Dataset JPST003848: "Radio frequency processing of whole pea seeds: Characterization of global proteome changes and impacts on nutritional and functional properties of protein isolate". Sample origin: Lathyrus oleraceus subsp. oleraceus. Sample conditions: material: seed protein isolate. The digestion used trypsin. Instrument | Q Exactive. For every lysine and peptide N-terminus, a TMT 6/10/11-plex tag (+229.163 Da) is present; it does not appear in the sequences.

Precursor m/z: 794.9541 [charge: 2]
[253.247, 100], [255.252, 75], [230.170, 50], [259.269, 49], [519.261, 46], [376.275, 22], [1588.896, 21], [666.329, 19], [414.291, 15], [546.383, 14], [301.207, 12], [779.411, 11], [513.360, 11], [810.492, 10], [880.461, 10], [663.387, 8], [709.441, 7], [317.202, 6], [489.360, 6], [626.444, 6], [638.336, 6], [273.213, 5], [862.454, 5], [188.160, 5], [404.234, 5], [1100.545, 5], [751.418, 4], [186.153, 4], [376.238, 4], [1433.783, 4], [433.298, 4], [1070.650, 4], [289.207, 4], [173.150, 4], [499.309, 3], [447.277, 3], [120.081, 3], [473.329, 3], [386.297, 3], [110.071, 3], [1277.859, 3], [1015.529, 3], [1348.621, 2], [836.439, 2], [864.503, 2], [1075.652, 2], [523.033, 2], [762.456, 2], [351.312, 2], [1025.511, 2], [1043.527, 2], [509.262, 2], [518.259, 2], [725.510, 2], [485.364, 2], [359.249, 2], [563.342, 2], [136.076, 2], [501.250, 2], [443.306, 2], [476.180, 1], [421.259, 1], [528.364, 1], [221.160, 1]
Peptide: SSDFLTYGLK
P(correct): 0.80
Could also be: SSDFLTYGIK 0.20
Measured neutral mass: 1587.894 Da
Labelled peaks under the best match:
[253.247, 100] <?>, [255.252, 75] <?>, [230.170, 50] <cleaved tag>, [259.269, 49] <?>, [519.261, 46] <b3>, [376.275, 22] <y1>, [1588.896, 21] <precursor>, [666.329, 19] <b4>, [414.291, 15] <?>, [546.383, 14] <y3>, [301.207, 12] <?>, [779.411, 11] <b5>, [513.360, 11] <?>, [810.492, 10] <y5>, [880.461, 10] <b6>, [663.387, 8] <?>, [709.441, 7] <y4>, [317.202, 6] <b1>, [489.360, 6] <y2>, [626.444, 6] <?>, [638.336, 6] <a4>, [273.213, 5] <?>, [862.454, 5] <b6-H2O>, [188.160, 5] <?>, [404.234, 5] <b2>, [1100.545, 5] <b8>, [751.418, 4] <a5>, [186.153, 4] <?>, [376.238, 4] <a2>, [1433.783, 4] <?>, [433.298, 4] <?>, [1070.650, 4] <y7>, [289.207, 4] <a1>, [173.150, 4] <?>, [499.309, 3] <?>, [447.277, 3] <?>, [120.081, 3] <immonium F>, [473.329, 3] <?>, [386.297, 3] <?>, [110.071, 3] <?>, [1277.859, 3] <?>, [1015.529, 3] <a7>, [1348.621, 2] <?>, [836.439, 2] <?>, [864.503, 2] <?>, [1075.652, 2] <?>, [523.033, 2] <?>, [762.456, 2] <?>, [351.312, 2] <?>, [1025.511, 2] <b7-H2O>, [1043.527, 2] <b7>, [509.262, 2] <?>, [518.259, 2] <?>, [725.510, 2] <?>, [485.364, 2] <?>, [359.249, 2] <y1-NH3>, [563.342, 2] <?>, [136.076, 2] <immonium Y>, [501.250, 2] <b3-H2O>, [443.306, 2] <?>, [476.180, 1] <?>, [421.259, 1] <?>, [528.364, 1] <?>, [221.160, 1] <?>